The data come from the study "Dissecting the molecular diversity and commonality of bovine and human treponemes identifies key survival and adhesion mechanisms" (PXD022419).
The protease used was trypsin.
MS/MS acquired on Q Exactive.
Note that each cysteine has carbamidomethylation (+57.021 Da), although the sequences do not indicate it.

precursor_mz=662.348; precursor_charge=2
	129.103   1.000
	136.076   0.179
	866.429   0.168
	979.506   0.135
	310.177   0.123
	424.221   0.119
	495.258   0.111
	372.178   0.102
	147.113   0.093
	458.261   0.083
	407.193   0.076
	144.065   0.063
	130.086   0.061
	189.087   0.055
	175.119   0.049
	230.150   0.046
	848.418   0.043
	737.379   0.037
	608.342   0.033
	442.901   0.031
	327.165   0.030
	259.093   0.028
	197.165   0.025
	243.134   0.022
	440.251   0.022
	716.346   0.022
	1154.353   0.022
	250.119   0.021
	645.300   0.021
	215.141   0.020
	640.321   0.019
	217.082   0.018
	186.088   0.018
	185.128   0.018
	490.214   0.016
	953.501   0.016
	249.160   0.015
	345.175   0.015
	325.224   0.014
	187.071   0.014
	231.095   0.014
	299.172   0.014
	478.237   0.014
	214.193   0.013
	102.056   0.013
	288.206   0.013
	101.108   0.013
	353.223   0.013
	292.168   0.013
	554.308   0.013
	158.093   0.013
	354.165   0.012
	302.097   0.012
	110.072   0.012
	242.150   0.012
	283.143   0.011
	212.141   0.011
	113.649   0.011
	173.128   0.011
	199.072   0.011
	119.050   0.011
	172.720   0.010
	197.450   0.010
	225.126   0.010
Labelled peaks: 129.103 (y1-H2O); 136.076 (Y immonium); 866.429 (y7); 979.506 (y8); 310.177 (y2); 424.221 (y3); 495.258 (y4); 372.178 (internal-IEE); 147.113 (y1); 458.261 (b4); 407.193 (y3-NH3); 130.086 (y1-NH3); 189.087 (a2); 230.150 (internal-TK); 848.418 (y7-H2O); 737.379 (y6); 608.342 (y5); 327.165 (b3-H2O); 259.093 (internal-EE); 243.134 (internal-IE); 440.251 (b4-H2O); 716.346 (b6); 215.141 (internal-IE-CO); 217.082 (b2); 186.088 (internal-AN); 185.128 (internal-IA); 345.175 (b3); 299.172 (internal-IAN); 478.237 (y4-NH3); 102.056 (E immonium); 101.108 (K immonium); 292.168 (y2-H2O); 554.308 (y9 2+); 158.093 (internal-AN-CO); 354.165 (internal-IEE-H2O); 212.141 (internal-TK-H2O); 199.072 (b2-H2O)
Interpretation: DTKIEEIANYK (confidence 99%)
Modified residues: none | Formula: C58H94N14O21 | Share of listed intensity explained: 85% | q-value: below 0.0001 | Observed mass: 1322.681 Da